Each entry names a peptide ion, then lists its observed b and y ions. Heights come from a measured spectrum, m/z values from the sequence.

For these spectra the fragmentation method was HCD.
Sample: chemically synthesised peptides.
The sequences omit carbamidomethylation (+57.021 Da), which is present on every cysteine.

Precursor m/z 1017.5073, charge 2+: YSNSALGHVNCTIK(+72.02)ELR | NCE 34
[
175.119,100 y1
251.103,34 b2
288.203,86 y2
365.146,43 b3
417.246,49 y3
617.362,38 y4
699.862,28 y11^2
830.379,36 b8
831.493,50 y6
1398.716,98 y11
]

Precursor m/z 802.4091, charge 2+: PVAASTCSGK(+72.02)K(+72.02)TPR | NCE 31
[
175.119,25 y1
197.128,74 b2
268.166,100 b3
272.172,46 y2
339.203,18 b4
373.219,27 y3
426.235,14 b5
573.336,24 y4
753.883,2 y13^2
774.345,10 b8
830.473,20 y6
917.505,72 y7
1031.483,17 b10
]

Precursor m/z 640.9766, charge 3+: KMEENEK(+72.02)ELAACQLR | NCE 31
[
175.119,100 y1
260.143,13 b2
288.203,14 y2
288.650,13 y4^2
359.687,4 y6^2
416.262,13 y3
481.218,16 b7^2
518.228,12 b4
545.740,4 b8^2
673.319,4 b11^2
718.366,16 y6
761.313,6 b6
766.872,2 y12^2
1090.472,33 b8
]

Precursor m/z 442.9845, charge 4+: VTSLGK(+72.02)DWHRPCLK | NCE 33
[
147.113,50 y1
201.123,100 b2
260.197,40 y2
288.155,2 b3
456.900,7 y10^3
458.261,3 b5
480.245,13 b8^2
548.775,4 b9^2
673.381,5 y5
684.846,66 y10^2
810.440,5 y6
1096.542,3 b9
1111.547,2 y8
1368.684,3 y10
]

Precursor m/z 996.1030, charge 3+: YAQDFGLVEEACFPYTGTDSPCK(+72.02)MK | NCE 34
[
147.113,100 y1
235.108,55 b2
478.193,53 b4
478.269,44 y3
1223.558,36 b11
1359.592,32 y11
]

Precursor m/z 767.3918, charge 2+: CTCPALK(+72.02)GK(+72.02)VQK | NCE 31
[
147.113,11 y1
275.171,12 y2
374.240,6 y3
452.207,1 b7^2
472.792,1 y7^2
556.837,26 y9^2
574.356,3 y4
631.377,54 y5
703.290,1 b6
831.493,33 y6
944.578,18 y7
1015.615,13 y8
1112.667,100 y9
1160.544,1 b9
1272.698,1 y10
]

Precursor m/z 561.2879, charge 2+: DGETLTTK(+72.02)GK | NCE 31
[
147.113,15 y1
173.056,48 b2
204.134,26 y2
302.098,43 b3
303.676,1 y5^2
360.219,4 y6^2
403.146,22 b4
404.250,28 y3
410.742,2 y7^2
475.264,1 y8^2
488.235,7 b9^2
505.298,36 y4
516.230,6 b5
606.346,100 y5
617.278,1 b6
719.430,51 y6
820.477,62 y7
918.441,1 b8
949.520,2 y8
1006.542,1 y9
]